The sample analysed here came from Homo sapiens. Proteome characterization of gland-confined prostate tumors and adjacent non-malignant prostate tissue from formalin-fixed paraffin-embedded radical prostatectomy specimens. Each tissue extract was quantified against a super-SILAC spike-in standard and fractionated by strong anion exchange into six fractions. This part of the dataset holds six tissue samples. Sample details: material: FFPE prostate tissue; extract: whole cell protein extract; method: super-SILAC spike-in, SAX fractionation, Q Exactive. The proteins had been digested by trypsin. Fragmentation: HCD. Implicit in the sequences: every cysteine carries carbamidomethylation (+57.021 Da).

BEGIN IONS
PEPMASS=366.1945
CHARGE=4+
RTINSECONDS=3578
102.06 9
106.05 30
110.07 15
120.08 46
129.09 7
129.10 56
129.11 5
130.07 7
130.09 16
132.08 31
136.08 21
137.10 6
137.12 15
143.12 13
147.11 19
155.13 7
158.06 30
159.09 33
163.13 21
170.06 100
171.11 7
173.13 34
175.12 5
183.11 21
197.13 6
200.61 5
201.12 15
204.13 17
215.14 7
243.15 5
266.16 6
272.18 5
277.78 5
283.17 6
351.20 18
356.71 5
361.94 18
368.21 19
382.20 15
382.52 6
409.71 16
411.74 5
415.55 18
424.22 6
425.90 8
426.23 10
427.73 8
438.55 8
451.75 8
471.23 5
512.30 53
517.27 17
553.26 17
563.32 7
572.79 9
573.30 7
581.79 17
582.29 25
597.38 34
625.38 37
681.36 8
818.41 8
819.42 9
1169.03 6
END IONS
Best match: WIESKHKSDFGK
Conf.: secure, 99%
Formula: C67H100N18O19; Observed mass: 1460.749 Da
Interpreted peaks: E immonium 102.06 | H immonium 110.07 | F immonium 120.08 | y(1)-H2O 129.10 | y(1)-NH3 130.09 | y(1) 147.11 | W immonium 159.09 | y(2) 204.13 | a(2) 272.18 | y(3) 351.20 | precursor-NH3++++ 361.94 | b(6)-H2O++ 382.20 | y(7)++ 409.71 | y(11)+++ 425.90 | y(11)+++ M+1 426.23 | y(9)++ 517.27 | y(5) 553.26 | y(10)-H2O++ 572.79 | y(10)++ 581.79 | y(10)++ M+1 582.29 | y(6) 681.36 | y(7) 818.41 | y(7) M+1 819.42